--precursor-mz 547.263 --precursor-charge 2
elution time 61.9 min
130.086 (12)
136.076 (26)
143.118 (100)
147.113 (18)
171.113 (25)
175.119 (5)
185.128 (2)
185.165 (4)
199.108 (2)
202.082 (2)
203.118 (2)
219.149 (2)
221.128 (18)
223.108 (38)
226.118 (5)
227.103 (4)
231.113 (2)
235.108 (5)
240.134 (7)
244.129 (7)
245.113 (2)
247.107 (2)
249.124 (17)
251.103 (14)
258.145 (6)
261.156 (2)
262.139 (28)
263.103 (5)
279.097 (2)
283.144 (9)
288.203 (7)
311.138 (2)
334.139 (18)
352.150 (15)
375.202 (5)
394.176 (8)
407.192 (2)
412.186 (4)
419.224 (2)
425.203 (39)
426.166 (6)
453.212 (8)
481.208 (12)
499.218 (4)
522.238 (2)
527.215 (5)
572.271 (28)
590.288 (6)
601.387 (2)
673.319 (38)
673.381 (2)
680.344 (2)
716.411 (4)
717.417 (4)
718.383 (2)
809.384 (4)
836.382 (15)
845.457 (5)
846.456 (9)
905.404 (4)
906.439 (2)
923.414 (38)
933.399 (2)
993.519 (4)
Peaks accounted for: {"y1 +K": 147.113, "y2 +D": 262.139, "y3 +Y": 425.203, "y4 +F": 572.271, "y5 +T": 673.319, "y6 +Y": 836.382, "y7 +S": 923.414, "b2 +GL": 171.113, "b3 +S": 258.145, "y1-NH3": 130.086, "y2-H2O": 244.129, "y2-NH3": 245.113, "y3-H2O": 407.192, "y7-H2O": 905.404, "b3-H2O": 240.134, "a2": 143.118, "internal-TF-CO": 221.128, "internal-SY-CO": 223.108, "internal-TF-H2O": 231.113, "internal-TF": 249.124, "internal-SY": 251.103, "internal-YD": 279.097, "internal-FY-CO": 283.144, "internal-FY": 311.138, "internal-SYT-H2O": 334.139, "internal-SYT": 352.150, "internal-YTF-H2O": 394.176, "internal-YTF": 412.186, "internal-FYD": 426.166, "internal-SYTF": 499.218, "internal-TFYD": 527.215, "imm Y": 136.076}
Best candidate: GLSYTFYDK
Assignment confidence: confident
Competing matches: -
Calculated monoisotopic mass: 1092.5128 Da | Backbone bonds with an ion: 7 of 8 | Protein match: peroxidase (KK1_027650, A0A151S722) | Neutral mass: 1092.511 Da

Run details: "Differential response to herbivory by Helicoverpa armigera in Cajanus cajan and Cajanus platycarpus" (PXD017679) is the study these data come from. Species: Cajanus cajan. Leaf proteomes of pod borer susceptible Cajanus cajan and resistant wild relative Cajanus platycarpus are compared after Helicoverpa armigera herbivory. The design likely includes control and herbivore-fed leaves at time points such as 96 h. Experimental condition: material: leaf. The protein sample was treated with trypsin for digestion. The mass spectrometer used for acquisition was Q Exactive HF.